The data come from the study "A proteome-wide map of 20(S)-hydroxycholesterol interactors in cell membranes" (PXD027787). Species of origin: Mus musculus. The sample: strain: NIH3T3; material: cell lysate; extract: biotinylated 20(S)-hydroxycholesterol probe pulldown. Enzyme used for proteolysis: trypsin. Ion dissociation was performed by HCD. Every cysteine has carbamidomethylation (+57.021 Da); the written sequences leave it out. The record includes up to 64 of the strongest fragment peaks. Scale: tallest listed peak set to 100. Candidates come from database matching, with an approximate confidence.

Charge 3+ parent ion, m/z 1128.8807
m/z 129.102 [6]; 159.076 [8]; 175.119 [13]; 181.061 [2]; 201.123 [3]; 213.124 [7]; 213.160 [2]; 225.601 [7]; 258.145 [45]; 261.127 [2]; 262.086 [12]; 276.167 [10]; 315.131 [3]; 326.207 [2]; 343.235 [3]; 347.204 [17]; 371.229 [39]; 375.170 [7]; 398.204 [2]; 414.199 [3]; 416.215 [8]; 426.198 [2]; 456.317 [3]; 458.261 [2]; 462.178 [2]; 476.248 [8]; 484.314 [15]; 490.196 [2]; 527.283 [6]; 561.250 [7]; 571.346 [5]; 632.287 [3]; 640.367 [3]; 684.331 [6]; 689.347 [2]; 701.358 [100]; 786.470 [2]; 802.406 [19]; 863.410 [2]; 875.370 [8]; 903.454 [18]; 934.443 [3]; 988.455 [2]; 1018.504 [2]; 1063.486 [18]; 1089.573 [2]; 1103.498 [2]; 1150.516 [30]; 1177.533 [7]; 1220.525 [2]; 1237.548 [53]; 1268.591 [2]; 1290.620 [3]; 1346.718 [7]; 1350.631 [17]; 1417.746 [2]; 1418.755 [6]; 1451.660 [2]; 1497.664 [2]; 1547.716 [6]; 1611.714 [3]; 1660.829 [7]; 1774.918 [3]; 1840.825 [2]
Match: SAVLISSKPGCFVAGADINM[Oxidation]LSSCTTPQEATR - 99%
Mods: oxidation on M20; Molecular formula: C141H234N40O50S3; Monoisotopic mass: 3383.6160 Da; Precursor error: +1.3 ppm; Bonds covered: 22 of 31; From protein: Trifunctional enzyme subunit alpha, mitochondrial (Hadha, Q8BMS1); Protein's organism: Mus musculus; Observed mass: 3383.620 Da; Stretches of unproven order: S1-A2, S7-K8, P9-V13, G15-D17, P27-Q28
Ion assignments:
ion	m/z
b(2)	159.076
y(1)	175.119
int IS	201.123
int VL	213.160
b(3)	258.145
int M[Oxidation]L	261.127
int NM[Oxidation]	262.086
y(2)	276.167
int AGAD	315.131
a(4)	343.235
y(3)	347.204
b(4)	371.229
int INM[Oxidation]	375.170
int ADIN	414.199
int PQEA	426.198
a(5)	456.317
int PGCF	462.178
y(4)	476.248
b(5)	484.314
int DINM[Oxidation]	490.196
int PGCFV	561.250
b(6)	571.346
int PGCFVA	632.287
b(7)-18	640.367
y(6)-17	684.331
y(6)	701.358
b(8)	786.470
y(7)	802.406
y(8)	903.454
y(9)	1063.486
y(10)	1150.516
y(11)-17	1220.525
y(11)	1237.548
b(13)	1346.718
y(12)	1350.631
b(14)	1417.746
y(13)	1497.664
y(14)-64	1547.716
y(14)	1611.714
b(17)	1660.829